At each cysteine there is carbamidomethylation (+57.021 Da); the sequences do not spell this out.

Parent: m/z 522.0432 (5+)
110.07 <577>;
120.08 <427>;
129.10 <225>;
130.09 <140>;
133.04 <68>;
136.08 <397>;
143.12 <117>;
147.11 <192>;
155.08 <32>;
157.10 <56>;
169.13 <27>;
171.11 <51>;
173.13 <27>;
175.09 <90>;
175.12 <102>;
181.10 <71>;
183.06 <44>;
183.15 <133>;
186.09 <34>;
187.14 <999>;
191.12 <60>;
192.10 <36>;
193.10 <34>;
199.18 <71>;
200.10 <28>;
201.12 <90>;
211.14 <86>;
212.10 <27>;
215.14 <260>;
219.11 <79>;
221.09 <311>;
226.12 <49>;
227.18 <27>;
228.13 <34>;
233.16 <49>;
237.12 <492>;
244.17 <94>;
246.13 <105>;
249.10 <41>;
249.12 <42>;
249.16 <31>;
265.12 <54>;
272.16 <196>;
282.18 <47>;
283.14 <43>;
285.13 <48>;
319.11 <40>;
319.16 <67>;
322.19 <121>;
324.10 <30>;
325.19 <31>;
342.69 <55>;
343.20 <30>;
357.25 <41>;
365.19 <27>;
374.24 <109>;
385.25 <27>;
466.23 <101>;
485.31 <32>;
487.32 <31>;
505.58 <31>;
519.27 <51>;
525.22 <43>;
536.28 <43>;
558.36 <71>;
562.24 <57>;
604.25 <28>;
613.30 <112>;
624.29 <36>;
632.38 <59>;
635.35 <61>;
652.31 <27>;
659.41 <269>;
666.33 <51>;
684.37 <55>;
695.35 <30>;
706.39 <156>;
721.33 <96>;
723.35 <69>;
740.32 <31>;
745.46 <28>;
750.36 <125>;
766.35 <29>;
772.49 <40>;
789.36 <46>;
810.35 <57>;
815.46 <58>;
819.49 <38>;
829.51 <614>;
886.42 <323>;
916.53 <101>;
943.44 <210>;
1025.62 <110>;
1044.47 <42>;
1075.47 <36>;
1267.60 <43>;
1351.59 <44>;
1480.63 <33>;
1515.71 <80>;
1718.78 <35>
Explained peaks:
110.07,imm. H
120.08,imm. F
129.10,y1-H2O
130.09,y1-NH3
133.04,imm. C(cam)
136.08,imm. Y
147.11,y1
237.12,a2
265.12,b2
319.16,y3
466.23,y4
525.22,CLNH internal
613.30,y5
652.31,y16 3+
750.36,y6
1267.60,y10
1515.71,y12-NH3
1718.78,y14
Proposed peptides:
1. TYCLNHVADQHFEQIHFFGDK - 0.90
Elemental formula: C118H164N32O34S | Intensity explained: 31% | Bonds covered: 9 of 20 | Order not shown by the fragments: T1-Y2, C3-N5, H6-V7, A8-H11, F12-I15, G19-D20

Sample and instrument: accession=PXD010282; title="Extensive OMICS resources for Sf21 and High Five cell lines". The study's record names Spodoptera frugiperda and Trichoplusia ni. Experimental condition: strain: Sf21; material: cells; extract: tryptic peptides, high pH reversed-phase prefractionated; method: MaxQuant Andromeda peak list, HCD FTMS. Peptides were generated by digestion with trypsin. Multiply charged fragments may be listed at their singly charged m/z, since the data were charge-deconvoluted.